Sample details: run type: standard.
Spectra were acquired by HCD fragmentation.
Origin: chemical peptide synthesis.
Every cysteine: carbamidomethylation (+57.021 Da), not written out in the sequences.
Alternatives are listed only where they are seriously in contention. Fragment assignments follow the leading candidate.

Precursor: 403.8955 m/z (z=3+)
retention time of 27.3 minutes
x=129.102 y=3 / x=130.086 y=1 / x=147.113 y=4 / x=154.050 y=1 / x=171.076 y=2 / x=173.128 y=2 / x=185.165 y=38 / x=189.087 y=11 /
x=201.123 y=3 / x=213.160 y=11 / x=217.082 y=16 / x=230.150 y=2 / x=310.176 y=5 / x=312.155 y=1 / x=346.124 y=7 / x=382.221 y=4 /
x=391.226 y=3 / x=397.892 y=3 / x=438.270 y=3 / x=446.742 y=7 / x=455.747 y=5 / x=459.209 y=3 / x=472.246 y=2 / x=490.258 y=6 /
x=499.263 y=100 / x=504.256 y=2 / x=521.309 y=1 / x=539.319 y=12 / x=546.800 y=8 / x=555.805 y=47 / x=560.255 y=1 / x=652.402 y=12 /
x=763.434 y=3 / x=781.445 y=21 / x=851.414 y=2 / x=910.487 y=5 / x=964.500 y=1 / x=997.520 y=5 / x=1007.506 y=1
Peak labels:
499.26	y(8)²⁺
555.81	y(9)²⁺
185.17	a(2)
781.45	y(6)
217.08	int(SE)
652.40	y(5)
539.32	y(4)
213.16	b(2)
189.09	int(SE-CO)
546.80	y(9)-H2O²⁺
346.12	int(SEE)
446.74	y(7)-H2O²⁺
490.26	y(8)-H2O²⁺
997.52	y(8)
910.49	y(7)
455.75	y(7)²⁺
310.18	y(2)
382.22	y(6)-H2O²⁺
147.11	y(1)
129.10	y(1)-H2O
397.89	precursor-H2O³⁺
763.43	y(6)-H2O
438.27	y(3)
391.23	y(6)²⁺
201.12	int(LS)
459.21	int(LSEE)
173.13	int(LS-CO)
230.15	int(TK)
130.09	y(1)-NH3
521.31	y(4)-H2O
Best match: VLSEELTKYK
Probability: 99%
Elemental formula: C55H92N12O18
Calculated mass: 1208.6653 Da
Precursor error: -0.5 ppm
Intensity explained: 96%
Bond coverage: 9 of 9
Precursor neutral mass: 1208.665 Da
Stretches of unproven order: none